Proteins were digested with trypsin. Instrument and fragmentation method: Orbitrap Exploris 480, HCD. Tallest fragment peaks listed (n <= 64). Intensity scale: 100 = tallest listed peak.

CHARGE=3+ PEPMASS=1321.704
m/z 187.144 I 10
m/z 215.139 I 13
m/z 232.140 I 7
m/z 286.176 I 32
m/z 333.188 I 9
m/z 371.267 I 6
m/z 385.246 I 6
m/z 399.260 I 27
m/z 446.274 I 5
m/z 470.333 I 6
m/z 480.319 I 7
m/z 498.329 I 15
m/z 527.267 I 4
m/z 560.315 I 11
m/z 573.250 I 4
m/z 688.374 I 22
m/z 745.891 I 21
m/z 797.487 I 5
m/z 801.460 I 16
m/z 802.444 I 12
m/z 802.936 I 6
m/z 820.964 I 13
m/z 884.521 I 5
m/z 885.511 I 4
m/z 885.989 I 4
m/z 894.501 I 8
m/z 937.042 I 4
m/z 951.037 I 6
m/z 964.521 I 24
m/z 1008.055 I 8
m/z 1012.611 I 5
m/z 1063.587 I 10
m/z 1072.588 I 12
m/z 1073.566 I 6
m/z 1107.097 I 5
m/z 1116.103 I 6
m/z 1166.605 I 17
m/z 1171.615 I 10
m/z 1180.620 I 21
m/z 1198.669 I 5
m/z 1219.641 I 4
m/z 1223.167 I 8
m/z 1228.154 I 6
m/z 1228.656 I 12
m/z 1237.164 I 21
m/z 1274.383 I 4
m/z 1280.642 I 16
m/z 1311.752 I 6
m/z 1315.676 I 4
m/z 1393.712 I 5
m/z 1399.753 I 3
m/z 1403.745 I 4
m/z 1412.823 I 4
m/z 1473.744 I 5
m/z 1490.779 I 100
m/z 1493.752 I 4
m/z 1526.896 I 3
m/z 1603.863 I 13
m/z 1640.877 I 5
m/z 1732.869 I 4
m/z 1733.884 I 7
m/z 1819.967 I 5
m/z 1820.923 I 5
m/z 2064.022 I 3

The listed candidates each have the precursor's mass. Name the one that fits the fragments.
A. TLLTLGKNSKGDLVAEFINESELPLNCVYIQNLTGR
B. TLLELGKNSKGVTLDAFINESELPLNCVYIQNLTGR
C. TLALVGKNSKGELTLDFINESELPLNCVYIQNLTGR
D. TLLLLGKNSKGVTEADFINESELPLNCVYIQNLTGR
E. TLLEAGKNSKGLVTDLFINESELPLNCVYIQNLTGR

Answer: C
The matched b and y ions number 25 for A, 25 for B, 33 for C, 25 for D and 27 for E.

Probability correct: 0.99
Annotated peaks: 187.144 -> a2; 215.139 -> b2; 232.140 -> y2; 286.176 -> b3; 333.188 -> y3; 371.267 -> a4; 399.260 -> b4; 446.274 -> y4; 470.333 -> a5; 480.319 -> b5-18; 498.329 -> b5; 527.267 -> internal PLNCV; 560.315 -> y5; 688.374 -> y6; 745.891 -> y13(2+); 797.487 -> b8; 801.460 -> y7; 802.444 -> y14(2+); 820.964 -> b16(2+); 884.521 -> b9; 885.989 -> b17-17(2+); 894.501 -> b17(2+); 951.037 -> b18(2+); 964.521 -> y8; 1008.055 -> b19(2+); 1012.611 -> b10; 1063.587 -> y9; 1072.588 -> b20(2+); 1107.097 -> b21-18(2+); 1116.103 -> b21(2+); 1166.605 -> y10; 1171.615 -> b22-18(2+); 1180.620 -> b22(2+); 1198.669 -> b12; 1228.154 -> b23-18(2+); 1228.656 -> b23-17(2+); 1237.164 -> b23(2+); 1280.642 -> y11; 1311.752 -> b13; 1393.712 -> y12; 1412.823 -> b14; 1473.744 -> y13-17; 1490.779 -> y13; 1603.863 -> y14